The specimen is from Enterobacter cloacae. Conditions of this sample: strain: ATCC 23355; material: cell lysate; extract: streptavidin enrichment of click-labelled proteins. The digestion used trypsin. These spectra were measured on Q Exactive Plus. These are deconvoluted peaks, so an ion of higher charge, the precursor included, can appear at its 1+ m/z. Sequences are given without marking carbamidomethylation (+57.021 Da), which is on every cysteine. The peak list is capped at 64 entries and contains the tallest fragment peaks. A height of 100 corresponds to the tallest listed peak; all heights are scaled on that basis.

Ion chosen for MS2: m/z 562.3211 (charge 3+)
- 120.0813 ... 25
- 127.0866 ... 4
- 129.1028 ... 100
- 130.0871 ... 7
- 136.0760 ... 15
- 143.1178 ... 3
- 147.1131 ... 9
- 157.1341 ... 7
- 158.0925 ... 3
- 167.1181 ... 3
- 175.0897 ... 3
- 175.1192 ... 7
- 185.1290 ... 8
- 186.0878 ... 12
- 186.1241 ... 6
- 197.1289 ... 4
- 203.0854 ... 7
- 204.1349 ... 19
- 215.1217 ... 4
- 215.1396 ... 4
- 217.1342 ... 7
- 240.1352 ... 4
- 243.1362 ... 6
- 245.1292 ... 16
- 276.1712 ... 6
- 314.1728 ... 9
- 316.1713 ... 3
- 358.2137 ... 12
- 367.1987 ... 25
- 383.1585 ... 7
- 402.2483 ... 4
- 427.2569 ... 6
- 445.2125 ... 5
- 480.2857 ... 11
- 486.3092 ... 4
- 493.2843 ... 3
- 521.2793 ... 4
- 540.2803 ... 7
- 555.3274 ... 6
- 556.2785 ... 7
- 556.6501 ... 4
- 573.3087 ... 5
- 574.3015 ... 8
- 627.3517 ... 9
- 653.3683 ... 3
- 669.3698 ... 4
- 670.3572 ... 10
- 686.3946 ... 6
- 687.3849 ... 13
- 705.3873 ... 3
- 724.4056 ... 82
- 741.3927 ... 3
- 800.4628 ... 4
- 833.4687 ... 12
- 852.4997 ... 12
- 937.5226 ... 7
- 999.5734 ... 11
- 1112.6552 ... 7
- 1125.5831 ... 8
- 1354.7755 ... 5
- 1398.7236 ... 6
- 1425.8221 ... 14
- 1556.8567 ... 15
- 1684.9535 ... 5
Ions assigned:
- y1, 147.1131
- y2, 204.1349
- y3, 367.1987
- y4, 480.2857
- y5, 627.3517
- y6, 724.4056
- y7, 852.4997
- y8, 999.5734
- y9, 1112.6552
- y11, 1354.7755
- y12, 1425.8221
- y13, 1556.8567
- b5, 573.3087
- b6, 686.3946
- b7, 833.4687
- y1-H2O, 129.1028
- y1-NH3, 130.0871
- y2-H2O, 186.1241
- b5-NH3, 556.2785
- b6-NH3, 669.3698
- precursor-NH3 3+, 556.6501
- precursor, 1684.9535
- int(AL-CO), 157.1341
- int(MA-CO), 175.0897
- int(AL), 185.1290
- int(MA), 203.0854
- int(LE-CO), 215.1396
- int(PF-CO), 217.1342
- int(LE), 243.1362
- int(PF), 245.1292
- int(FK), 276.1712
- int(ALE), 314.1728
- int(MAL), 316.1713
- int(PFI), 358.2137
- int(ALEL), 427.2569
- int(MALE), 445.2125
- int(LFKP), 486.3092
- int(PFIY), 521.2793
- immonium F, 120.0813
- immonium Y, 136.0760
Candidate: KMALELFKPFIYGK, 99%
Modified residues: none; Calculated monoisotopic mass: 1683.9422 Da; Mass error: -0.4 ppm; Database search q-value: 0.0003; Species: Enterobacter cloacae; Neutral mass: 1683.941 Da; Residues the ladder does not order: L4-E5